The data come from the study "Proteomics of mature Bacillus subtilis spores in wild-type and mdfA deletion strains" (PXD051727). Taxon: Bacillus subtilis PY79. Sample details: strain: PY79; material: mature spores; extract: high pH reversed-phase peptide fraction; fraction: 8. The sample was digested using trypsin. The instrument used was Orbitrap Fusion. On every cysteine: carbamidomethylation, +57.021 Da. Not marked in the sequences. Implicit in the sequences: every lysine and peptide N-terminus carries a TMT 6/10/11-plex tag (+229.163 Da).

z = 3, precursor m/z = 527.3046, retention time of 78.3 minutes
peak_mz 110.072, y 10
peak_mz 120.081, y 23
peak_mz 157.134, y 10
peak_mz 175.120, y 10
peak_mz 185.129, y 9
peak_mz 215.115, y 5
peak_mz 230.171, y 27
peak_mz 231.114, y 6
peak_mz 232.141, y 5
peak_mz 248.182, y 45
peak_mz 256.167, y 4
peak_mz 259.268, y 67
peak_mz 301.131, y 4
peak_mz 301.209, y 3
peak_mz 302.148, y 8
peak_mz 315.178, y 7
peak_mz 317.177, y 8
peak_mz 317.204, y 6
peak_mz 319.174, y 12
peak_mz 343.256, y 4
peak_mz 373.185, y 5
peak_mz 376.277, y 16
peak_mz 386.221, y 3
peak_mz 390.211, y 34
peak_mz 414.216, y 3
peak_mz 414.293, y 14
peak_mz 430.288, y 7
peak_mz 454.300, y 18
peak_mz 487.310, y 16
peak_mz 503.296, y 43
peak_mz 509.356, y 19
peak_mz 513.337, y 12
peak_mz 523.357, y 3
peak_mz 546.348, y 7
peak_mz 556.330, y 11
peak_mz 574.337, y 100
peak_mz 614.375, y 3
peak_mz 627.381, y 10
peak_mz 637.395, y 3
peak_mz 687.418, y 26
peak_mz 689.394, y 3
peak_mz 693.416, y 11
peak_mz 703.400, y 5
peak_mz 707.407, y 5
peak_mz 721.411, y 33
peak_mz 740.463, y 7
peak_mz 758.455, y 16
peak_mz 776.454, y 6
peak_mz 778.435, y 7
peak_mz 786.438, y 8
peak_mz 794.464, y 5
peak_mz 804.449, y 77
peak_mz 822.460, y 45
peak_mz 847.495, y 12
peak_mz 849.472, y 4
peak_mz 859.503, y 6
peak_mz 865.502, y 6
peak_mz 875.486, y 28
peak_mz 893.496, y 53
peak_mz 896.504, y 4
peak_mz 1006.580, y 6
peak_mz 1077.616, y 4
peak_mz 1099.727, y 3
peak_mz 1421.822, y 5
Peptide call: SIGSFTALALASGR
Estimated confidence: very strong, 99%
Modifications: only the fixed ones
Molecular formula: C67[13C]4H119N18[15N]O21
Theoretical neutral mass: 1578.8932 Da
Explained intensity: 67%
Cleavages seen: 13 of 13
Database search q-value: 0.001
Protein's organism: Bacillus subtilis
Stretches of unproven order: none
Interpreted peaks: {"y1": 175.120, "y2": 232.141, "y3": 319.174, "y4": 390.211, "y5": 503.296, "y7": 687.418, "y8": 758.455, "y9": 859.503, "b1": 317.204, "b2": 430.288, "b3": 487.310, "b4": 574.337, "b5": 721.411, "b6": 822.460, "b7": 893.496, "b8": 1006.580, "b9": 1077.616, "y2-NH3": 215.115, "y3-NH3": 302.148, "y4-NH3": 373.185, "b4-H2O": 556.330, "b5-H2O": 703.400, "b6-H2O": 804.449, "b7-H2O": 875.486, "a4": 546.348, "a5": 693.416, "a6": 794.464, "a7": 865.502, "int. AL-CO": 157.134, "int. AL": 185.129, "int. ALA": 256.167, "immonium F": 120.081, "cleaved tag": 230.171}